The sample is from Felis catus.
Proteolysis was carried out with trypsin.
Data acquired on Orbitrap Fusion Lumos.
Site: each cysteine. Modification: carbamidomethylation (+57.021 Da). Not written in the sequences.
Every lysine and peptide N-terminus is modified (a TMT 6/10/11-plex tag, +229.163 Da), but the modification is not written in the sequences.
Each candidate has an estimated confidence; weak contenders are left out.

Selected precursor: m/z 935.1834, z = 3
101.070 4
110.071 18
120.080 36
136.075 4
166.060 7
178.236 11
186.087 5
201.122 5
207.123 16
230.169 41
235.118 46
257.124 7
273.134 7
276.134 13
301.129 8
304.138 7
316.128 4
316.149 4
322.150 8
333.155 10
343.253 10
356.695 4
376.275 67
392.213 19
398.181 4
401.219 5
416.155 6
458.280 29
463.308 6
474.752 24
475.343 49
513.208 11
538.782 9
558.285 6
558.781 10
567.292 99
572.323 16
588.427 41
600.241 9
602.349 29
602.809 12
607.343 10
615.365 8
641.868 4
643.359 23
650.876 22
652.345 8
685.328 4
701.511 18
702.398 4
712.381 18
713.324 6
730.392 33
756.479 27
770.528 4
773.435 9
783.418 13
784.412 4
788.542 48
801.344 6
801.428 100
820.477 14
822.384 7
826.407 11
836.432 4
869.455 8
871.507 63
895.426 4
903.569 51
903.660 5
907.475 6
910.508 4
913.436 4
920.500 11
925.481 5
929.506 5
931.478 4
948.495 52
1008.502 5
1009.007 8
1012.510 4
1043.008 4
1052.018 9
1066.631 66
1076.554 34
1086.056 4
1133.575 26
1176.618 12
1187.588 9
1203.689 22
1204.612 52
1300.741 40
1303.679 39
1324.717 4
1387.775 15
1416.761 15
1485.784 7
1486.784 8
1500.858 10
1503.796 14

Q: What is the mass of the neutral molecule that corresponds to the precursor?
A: By the relation M = (m/z − 1.00728) × 3, M is 2802.528 Da.

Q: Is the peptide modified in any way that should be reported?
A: No modifications to list.

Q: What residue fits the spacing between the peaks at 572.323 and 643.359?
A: The peaks are 71.036 apart, matching alanine (A) with residue mass 71.037.

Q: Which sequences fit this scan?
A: LDNASAFQGAVISPHYDSLLVK 0.99

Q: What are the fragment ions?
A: imm. Q = 101.070 | imm. H = 110.071 | imm. F = 120.080 | imm. Y = 136.075 | int. NA = 186.087 | int. IS = 201.122 | int. PH-CO = 207.123 | cleaved tag = 230.169 | int. PH = 235.118 | int. QGA = 257.124 | int. HY-CO = 273.134 | int. FQ = 276.134 | int. HY = 301.129 | int. SPH-H2O = 304.138 | int. DSL = 316.149 | int. SPH = 322.150 | int. FQG = 333.155 | b1+ = 343.253 | y1+ = 376.275 | int. PHY = 398.181 | int. HYD = 416.155 | b2+ = 458.280 | y2+ = 475.343 | int. PHYD = 513.208 | b3+ = 572.323 | y3+ = 588.427 | int. PHYDS = 600.241 | y8++ = 602.349 | a4+ = 615.365 | y9-H2O++ = 641.868 | b4+ = 643.359 | y9++ = 650.876 | y4+ = 701.511 | a5+ = 702.398 | b5-H2O+ = 712.381 | int. PHYDSL = 713.324 | b5+ = 730.392 | y5-H2O+ = 770.528 | a6+ = 773.435 | b6-H2O+ = 783.418 | y5+ = 788.542 | b6+ = 801.428 | b15++ = 869.455 | y6+ = 903.569 | a7+ = 920.500 | parent-NH3+++ = 929.506 | b7-NH3+ = 931.478 | b7+ = 948.495 | b17++ = 1008.502 | b17++ iso1 = 1009.007 | b18-H2O++ = 1043.008 | b18++ = 1052.018 | y7+ = 1066.631 | b8+ = 1076.554 | b9+ = 1133.575 | a10+ = 1176.618 | b10-NH3+ = 1187.588 | y8+ = 1203.689 | b10+ = 1204.612 | y9+ = 1300.741 | b11+ = 1303.679 | y10+ = 1387.775 | b12+ = 1416.761 | b13-H2O+ = 1485.784 | b13-H2O+ iso1 = 1486.784 | y11+ = 1500.858 | b13+ = 1503.796

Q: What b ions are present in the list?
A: b1, b2, b3, b4, b5, b6, b7, b8, b9, b10, b11, b12, b13, b15, b17 and b18.

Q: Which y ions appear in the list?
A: y1, y2, y3, y4, y5, y6, y7, y8, y9, y10 and y11.

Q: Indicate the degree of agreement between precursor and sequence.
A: Error in ppm: -1.4 (calculated m/z 935.1847).

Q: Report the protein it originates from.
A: pyruvate carboxylase (PC, A0ABI8ASF2), residues 472 to 493.